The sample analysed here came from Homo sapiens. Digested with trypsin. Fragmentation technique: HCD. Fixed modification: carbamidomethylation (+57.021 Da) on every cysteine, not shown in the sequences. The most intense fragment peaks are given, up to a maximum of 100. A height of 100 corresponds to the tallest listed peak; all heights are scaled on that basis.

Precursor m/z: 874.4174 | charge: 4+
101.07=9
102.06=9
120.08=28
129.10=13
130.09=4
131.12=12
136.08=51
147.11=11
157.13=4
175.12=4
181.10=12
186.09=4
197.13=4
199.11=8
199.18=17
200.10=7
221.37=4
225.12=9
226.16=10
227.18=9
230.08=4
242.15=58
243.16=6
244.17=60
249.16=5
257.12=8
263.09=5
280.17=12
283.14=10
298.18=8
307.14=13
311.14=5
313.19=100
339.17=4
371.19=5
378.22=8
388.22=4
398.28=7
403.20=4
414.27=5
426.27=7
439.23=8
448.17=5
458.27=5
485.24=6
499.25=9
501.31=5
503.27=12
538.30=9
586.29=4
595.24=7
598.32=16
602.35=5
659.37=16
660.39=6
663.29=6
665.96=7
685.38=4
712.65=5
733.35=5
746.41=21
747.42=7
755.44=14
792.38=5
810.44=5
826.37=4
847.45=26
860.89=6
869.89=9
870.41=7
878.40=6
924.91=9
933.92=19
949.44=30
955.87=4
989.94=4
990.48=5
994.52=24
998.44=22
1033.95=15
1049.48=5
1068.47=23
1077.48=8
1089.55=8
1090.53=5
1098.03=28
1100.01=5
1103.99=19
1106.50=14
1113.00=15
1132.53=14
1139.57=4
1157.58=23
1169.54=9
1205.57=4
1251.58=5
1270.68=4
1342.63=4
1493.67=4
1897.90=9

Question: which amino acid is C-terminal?
Lysine, symbol K.

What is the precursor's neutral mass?
3493.640 Da, found by subtracting 1.00728 from the m/z and multiplying the difference by 4.

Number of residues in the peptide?
33 residues.

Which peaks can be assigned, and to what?
y(1) (147.11), y(2) (244.17), y(4) (414.27), y(5) (501.31), y(6) (602.35), y(7) (659.37), y(8) (746.41), y(9) (847.45), y(10) (994.52), y(11) (1157.58), y(12) (1270.68), b(2) (227.18), b(13) (1493.67), b(15)++ (826.37), b(16)++ (869.89), b(17)++ (933.92), b(18)++ (998.44), b(18)+++ (665.96), b(19)++ (1033.95), b(20)++ (1077.48), b(21)++ (1113.00), b(22)++ (1169.54), y(1)-H2O (129.10), y(1)-NH3 (130.09), y(2)-H2O (226.16), y(5)-H2O++ (242.15), y(11)-H2O (1139.57), b(16)-H2O++ (860.89), b(17)-H2O++ (924.91), b(20)-H2O++ (1068.47), b(21)-H2O++ (1103.99), a(2) (199.18), internal YF-CO (283.14), internal YF (311.14), immonium Q (101.07), immonium E (102.06), immonium F (120.08), immonium Y (136.08)

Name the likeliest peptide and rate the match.
LLN(+0.98)EASTTHHCVETGSQEASAIYFTSGTSGLPK [0.98]